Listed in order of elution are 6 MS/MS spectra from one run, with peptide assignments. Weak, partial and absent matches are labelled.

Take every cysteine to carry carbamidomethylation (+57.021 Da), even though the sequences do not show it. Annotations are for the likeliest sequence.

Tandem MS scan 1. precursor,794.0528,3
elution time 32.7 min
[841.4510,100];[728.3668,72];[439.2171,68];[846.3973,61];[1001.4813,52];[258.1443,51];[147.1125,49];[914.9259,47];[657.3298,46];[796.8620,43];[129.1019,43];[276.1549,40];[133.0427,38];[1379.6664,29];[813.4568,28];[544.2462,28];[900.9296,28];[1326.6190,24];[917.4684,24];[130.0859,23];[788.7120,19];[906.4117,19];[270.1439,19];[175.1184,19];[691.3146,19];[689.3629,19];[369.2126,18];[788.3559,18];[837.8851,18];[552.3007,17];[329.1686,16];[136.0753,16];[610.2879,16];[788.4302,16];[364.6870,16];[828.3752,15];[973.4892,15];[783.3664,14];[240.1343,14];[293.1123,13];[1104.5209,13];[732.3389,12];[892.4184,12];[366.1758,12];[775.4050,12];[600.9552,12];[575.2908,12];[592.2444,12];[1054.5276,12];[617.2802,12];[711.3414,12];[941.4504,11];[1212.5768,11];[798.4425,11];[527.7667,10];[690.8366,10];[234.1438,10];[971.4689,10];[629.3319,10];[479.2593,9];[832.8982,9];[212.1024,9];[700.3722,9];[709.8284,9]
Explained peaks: 129.1019 is y1-H2O, 130.0859 is y1-NH3, 133.0427 is imm. C(cam), 136.0753 is imm. Y, 147.1125 is y1, 212.1024 is int(PN), 258.1443 is y2-H2O, 276.1549 is y2, 293.1123 is int(YE), 329.1686 is b5++, 364.6870 is b6++, 366.1758 is int(HEV), 439.2171 is y3, 479.2593 is int(EVHI), 527.7667 is y8++, 544.2462 is b4, 552.3007 is y4, 592.2444 is int(PNNHE), 629.3319 is a5, 657.3298 is b5, 689.3629 is y5, 691.3146 is int(PNNHEV), 700.3722 is a6, 711.3414 is b6-NH3, 728.3668 is b6, 732.3389 is b12++, 788.3559 is b13-NH3++, 788.4302 is y6, 796.8620 is b13++, 813.4568 is a7, 837.8851 is b14-NH3++, 841.4510 is b7, 846.3973 is b14++, 906.4117 is b15-NH3++, 914.9259 is b15++, 917.4684 is y7, 971.4689 is b16++, 973.4892 is a8, 1001.4813 is b8, 1054.5276 is y8, 1212.5768 is b10, 1326.6190 is b11, 1379.6664 is y11
Top candidate: (carb)-DRTQIAICPNNHEVHIYEK (prob. 99%)

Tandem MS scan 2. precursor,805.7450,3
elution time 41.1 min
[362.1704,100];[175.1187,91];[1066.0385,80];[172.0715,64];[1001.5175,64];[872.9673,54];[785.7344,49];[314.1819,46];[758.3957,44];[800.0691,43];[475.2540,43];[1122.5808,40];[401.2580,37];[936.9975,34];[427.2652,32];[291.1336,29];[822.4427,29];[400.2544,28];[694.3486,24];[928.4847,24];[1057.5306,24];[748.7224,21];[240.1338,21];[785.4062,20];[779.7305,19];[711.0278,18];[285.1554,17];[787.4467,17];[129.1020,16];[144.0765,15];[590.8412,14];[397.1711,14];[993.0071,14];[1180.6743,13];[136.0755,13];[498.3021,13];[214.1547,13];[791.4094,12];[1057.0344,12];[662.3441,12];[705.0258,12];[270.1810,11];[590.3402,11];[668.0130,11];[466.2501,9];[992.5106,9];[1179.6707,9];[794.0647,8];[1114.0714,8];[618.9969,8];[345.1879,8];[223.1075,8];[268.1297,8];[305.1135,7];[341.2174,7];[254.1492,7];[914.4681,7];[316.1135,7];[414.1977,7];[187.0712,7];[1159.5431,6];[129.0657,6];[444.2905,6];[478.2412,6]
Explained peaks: 144.0765 is a1, 172.0715 is b1, 175.1187 is y1, 268.1297 is b2-NH3, 285.1554 is b2, 345.1879 is y5++, 397.1711 is b3-NH3, 414.1977 is b3, 466.2501 is y7++, 668.0130 is y16+++, 694.3486 is y11++, 711.0278 is y17+++, 748.7224 is y18+++, 758.3957 is y12++, 800.0691 is precursor-NH3+++, 822.4427 is y13++, 872.9673 is y14++, 914.4681 is y7-NH3, 928.4847 is y15-NH3++, 936.9975 is y15++, 992.5106 is y16-H2O++, 993.0071 is y16-NH3++, 1001.5175 is y16++, 1057.0344 is y17-H2O++, 1057.5306 is y17-NH3++, 1066.0385 is y17++, 1114.0714 is y18-NH3++, 1122.5808 is y18++
Top candidate: (carb)-QIEEQTKKAQQELEEQTRR (prob. 99%)

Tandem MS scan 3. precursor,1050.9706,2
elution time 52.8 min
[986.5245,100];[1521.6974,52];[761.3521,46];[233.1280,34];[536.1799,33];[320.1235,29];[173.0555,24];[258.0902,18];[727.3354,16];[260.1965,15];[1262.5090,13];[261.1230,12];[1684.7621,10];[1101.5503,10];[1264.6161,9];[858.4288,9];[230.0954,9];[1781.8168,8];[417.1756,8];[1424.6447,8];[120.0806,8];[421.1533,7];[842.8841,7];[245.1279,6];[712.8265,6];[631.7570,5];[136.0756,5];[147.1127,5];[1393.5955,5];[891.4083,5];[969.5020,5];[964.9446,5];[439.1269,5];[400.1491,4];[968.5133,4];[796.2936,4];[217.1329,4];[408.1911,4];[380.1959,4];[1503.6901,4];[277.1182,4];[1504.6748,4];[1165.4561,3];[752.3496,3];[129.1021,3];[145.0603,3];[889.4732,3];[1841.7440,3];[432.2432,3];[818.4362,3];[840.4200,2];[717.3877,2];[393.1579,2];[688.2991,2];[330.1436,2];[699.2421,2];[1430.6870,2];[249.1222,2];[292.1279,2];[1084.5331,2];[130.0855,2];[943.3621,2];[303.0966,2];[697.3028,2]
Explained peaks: 120.0806 is imm. F, 129.1021 is y1-H2O, 130.0855 is y1-NH3, 136.0756 is imm. Y, 145.0603 is a1, 147.1127 is y1, 173.0555 is b1, 217.1329 is int(FP-CO), 230.0954 is int(PC-CO), 233.1280 is int(PY-CO), 245.1279 is int(FP), 258.0902 is int(PC), 260.1965 is y2, 261.1230 is int(PY), 292.1279 is a2, 320.1235 is b2, 408.1911 is int(FPY), 417.1756 is b3, 421.1533 is int(YPC), 432.2432 is y4, 439.1269 is int(CYD), 536.1799 is int(PCYD), 712.8265 is y12++, 717.3877 is y6, 752.3496 is y13-H2O++, 761.3521 is y13++, 796.2936 is int(PYPCYD), 818.4362 is y7, 842.8841 is y14++, 889.4732 is y8, 891.4083 is y15++, 964.9446 is y16++, 968.5133 is y9-H2O, 969.5020 is y9-NH3, 986.5245 is y9, 1084.5331 is y10-NH3, 1101.5503 is y10, 1264.6161 is y11, 1424.6447 is y12, 1503.6901 is y13-H2O, 1504.6748 is y13-NH3, 1521.6974 is y13, 1684.7621 is y14, 1781.8168 is y15, 1841.7440 is b15
Top candidate: (carb)-EFPYPCYDPATREGDLK (prob. 99%)

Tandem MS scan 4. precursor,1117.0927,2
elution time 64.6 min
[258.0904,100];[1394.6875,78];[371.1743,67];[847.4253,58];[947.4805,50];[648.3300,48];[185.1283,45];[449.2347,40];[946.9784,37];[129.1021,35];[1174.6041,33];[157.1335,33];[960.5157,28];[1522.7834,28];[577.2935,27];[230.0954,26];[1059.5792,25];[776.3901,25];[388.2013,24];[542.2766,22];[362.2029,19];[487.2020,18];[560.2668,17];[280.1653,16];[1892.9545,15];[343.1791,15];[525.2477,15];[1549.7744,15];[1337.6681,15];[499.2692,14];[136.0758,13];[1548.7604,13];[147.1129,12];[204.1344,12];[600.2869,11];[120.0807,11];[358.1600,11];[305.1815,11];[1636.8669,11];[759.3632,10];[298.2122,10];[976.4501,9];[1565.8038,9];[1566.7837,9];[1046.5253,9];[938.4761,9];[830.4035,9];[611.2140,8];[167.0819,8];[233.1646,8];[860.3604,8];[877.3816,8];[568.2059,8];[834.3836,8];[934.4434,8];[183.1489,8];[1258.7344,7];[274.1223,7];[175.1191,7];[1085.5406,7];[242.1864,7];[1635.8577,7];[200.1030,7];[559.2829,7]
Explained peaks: 129.1021 is y1-H2O, 136.0758 is imm. Y, 147.1129 is y1, 157.1335 is int(IA-CO), 185.1283 is int(IA), 200.1030 is int(AQ), 204.1344 is y2, 230.0954 is int(PC-CO), 242.1864 is int(IK), 258.0904 is int(PC), 274.1223 is int(CI), 305.1815 is y3, 362.2029 is y4, 371.1743 is int(IPC), 449.2347 is y5, 499.2692 is int(PCIK), 559.2829 is y6-H2O, 560.2668 is y6-NH3, 577.2935 is y6, 648.3300 is y7, 759.3632 is y8-NH3, 776.3901 is y8, 830.4035 is y9-NH3, 847.4253 is y9, 946.9784 is y18++, 947.4805 is y18++ isotope, 960.5157 is y10, 1337.6681 is y13, 1394.6875 is y14, 1522.7834 is y15, 1635.8577 is y16, 1636.8669 is y16 isotope, 1892.9545 is y18
Top candidate: (carb)-AIIPCIKGYDVIAQAQSGTGK (prob. 50%); else (carb)-AILPCIKGYDVIAQAQSGTGK (prob. 50%)

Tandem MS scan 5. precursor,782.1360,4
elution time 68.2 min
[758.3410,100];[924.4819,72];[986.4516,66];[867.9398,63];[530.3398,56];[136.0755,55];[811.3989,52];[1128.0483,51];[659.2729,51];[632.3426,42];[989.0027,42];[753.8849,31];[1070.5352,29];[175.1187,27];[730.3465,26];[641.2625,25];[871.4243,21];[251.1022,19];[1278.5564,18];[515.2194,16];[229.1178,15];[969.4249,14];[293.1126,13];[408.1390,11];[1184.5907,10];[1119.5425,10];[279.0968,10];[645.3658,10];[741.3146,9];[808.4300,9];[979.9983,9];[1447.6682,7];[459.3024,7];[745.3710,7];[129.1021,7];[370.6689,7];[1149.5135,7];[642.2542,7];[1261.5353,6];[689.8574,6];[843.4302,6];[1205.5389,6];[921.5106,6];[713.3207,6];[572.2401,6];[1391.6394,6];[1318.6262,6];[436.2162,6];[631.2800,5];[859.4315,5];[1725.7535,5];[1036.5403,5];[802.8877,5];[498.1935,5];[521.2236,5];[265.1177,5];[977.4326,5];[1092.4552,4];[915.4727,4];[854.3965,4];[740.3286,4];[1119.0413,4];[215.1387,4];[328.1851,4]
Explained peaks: 136.0755 is imm. Y, 175.1187 is y1, 229.1178 is int(ID), 251.1022 is int(DY-CO), 265.1177 is int(YE-CO), 279.0968 is int(DY), 293.1126 is int(YE), 328.1851 is int(VID), 370.6689 is b7-H2O++, 408.1390 is int(DYE), 436.2162 is b8++, 459.3024 is y4, 498.1935 is b4-NH3, 515.2194 is b4, 521.2236 is int(IDYE), 530.3398 is y5, 572.2401 is b5, 631.2800 is a6, 632.3426 is y11++, 641.2625 is b6-H2O, 645.3658 is y6, 659.2729 is b6, 689.8574 is y12++, 730.3465 is a7, 740.3286 is b7-H2O, 741.3146 is b7-NH3, 745.3710 is y13-NH3++, 753.8849 is y13++, 758.3410 is b7, 802.8877 is y14-NH3++, 808.4300 is y7, 811.3989 is y14++, 843.4302 is a8, 854.3965 is b8-NH3, 859.4315 is y15-NH3++, 867.9398 is y15++, 871.4243 is b8, 915.4727 is y16-H2O++, 921.5106 is y8, 924.4819 is y16++, 969.4249 is b9-NH3, 979.9983 is y17-H2O++, 986.4516 is b9, 989.0027 is y17++, 1036.5403 is y9, 1070.5352 is y18++, 1119.0413 is y19-H2O++, 1119.5425 is y19-NH3++, 1128.0483 is y19++, 1149.5135 is b10, 1184.5907 is y20++, 1261.5353 is b11-NH3, 1278.5564 is b11, 1391.6394 is b12
Top candidate: (carb)-RAEDGSVIDYELIDQDARDLYDAGVKR (prob. 99%)

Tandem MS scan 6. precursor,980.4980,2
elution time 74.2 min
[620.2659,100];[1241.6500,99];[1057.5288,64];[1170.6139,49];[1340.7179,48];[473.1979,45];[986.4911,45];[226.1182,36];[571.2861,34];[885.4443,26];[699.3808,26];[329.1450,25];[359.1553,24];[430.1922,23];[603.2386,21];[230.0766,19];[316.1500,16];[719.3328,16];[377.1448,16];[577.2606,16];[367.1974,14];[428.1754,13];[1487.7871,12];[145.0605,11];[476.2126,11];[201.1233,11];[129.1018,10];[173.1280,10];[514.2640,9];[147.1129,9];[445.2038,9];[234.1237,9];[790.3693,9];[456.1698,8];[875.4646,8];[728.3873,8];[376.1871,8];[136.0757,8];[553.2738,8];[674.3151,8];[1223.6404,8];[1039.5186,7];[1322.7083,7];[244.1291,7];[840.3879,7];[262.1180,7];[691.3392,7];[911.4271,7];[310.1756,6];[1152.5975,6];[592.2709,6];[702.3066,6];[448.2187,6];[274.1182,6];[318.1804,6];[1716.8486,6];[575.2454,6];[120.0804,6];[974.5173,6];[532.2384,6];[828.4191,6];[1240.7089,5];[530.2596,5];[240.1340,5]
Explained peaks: 120.0804 is imm. F, 129.1018 is y1-H2O, 136.0757 is imm. Y, 145.0605 is b1, 147.1129 is y1, 226.1182 is b2-H2O, 230.0766 is int(DN), 234.1237 is int(NF-CO), 244.1291 is b2, 262.1180 is int(NF), 310.1756 is y2, 318.1804 is int(FVA), 329.1450 is int(VDN), 359.1553 is b3, 367.1974 is y3, 377.1448 is int(DNF), 445.2038 is a4, 456.1698 is b4-NH3, 473.1979 is b4, 476.2126 is int(VDNF), 514.2640 is y4, 571.2861 is y5, 592.2709 is a5, 603.2386 is b5-NH3, 620.2659 is b5, 691.3392 is a6, 699.3808 is y6, 702.3066 is b6-NH3, 719.3328 is b6, 790.3693 is b7, 828.4191 is y7, 885.4443 is y8, 986.4911 is y9, 1039.5186 is y10-H2O, 1057.5288 is y10, 1152.5975 is y11-H2O, 1170.6139 is y11, 1223.6404 is y12-H2O, 1241.6500 is y12, 1322.7083 is y13-H2O, 1340.7179 is y13, 1487.7871 is y14, 1716.8486 is y16
Top candidate: (carb)-TVDNFVALATGEKGFGYK (prob. 99%)

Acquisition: The sample analysed here came from Homo sapiens. The protease here was trypsin. Peptides were fragmented with HCD.